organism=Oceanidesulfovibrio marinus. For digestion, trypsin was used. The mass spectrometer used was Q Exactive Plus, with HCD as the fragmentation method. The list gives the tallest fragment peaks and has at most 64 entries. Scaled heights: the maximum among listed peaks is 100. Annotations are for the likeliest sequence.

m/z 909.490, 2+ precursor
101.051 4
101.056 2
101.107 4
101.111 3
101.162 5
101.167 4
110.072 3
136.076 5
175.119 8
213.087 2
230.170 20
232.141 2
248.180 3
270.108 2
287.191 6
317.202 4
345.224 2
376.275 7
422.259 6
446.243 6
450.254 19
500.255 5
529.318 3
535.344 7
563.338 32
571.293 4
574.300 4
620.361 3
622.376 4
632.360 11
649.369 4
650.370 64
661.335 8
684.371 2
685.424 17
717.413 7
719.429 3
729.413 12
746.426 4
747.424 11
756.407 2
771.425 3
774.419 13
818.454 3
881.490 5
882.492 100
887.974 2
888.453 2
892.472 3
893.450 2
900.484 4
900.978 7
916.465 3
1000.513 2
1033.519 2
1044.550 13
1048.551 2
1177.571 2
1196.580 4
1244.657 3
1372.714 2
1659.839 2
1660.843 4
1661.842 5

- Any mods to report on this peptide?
  Yes. To report: a TMT 6/10/11-plex tag on the N-terminus.

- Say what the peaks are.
  175.119	y1
230.170	cleaved tag
232.141	y2
317.202	b1
345.224	y3
446.243	b2
574.300	b3
661.335	b4
746.426	a5
756.407	b5-H2O
774.419	b5
818.454	y7
900.484	p-H2O++
900.978	p-NH3++
1000.513	b7
1044.550	y9

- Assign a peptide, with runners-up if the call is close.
  (tmt)-SEQSIPELMQTIGR
Probability: 0.99
Probable co-eluting peptide: (tmt)-QLM(ox)AESQYPDGFTVTMIAPNNR, 3+, precursor 910.12. Ions: y4 500.255, y5 571.293, y8 916.465, b7 1033.519, b8 1196.580